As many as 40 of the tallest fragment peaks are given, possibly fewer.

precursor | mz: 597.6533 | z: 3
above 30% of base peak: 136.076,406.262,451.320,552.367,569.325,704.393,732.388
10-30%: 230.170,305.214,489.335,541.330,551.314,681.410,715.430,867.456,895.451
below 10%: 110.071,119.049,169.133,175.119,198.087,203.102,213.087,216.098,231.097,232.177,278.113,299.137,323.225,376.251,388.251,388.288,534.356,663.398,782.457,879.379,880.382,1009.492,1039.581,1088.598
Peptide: (tmtpro)-TYYYNTETK(tmtpro) (0.99)
Modified residues: a TMTpro tag on the N-terminus and a TMTpro tag on K9 | Protein's organism: Mus musculus | Observed mass: 1789.938 Da | Residues the ladder does not order: none
Annotated peaks: 451.32: y1, 552.37: y2, 681.41: y3, 782.46: y4, 406.26: b1, 569.33: b2, 732.39: b3, 895.45: b4, 1009.49: b5, 534.36: y2-H2O, 663.40: y3-H2O, 551.31: b2-H2O, 541.33: a2, 704.39: a3, 867.46: a4, 198.09: internal-NT-H2O, 203.10: internal-TE-CO, 213.09: internal-TE-H2O, 216.10: internal-NT, 231.10: internal-TE, 278.11: internal-YN, 136.08: immonium Y, 305.21: cleaved tag

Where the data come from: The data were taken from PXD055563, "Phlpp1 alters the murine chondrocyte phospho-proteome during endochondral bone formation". Species of origin: Mus musculus. The sample: material: chondrocytes; extract: total protein (unenriched); fraction: 06. Digestion was done with trypsin. The spectra were recorded on Orbitrap Fusion Lumos.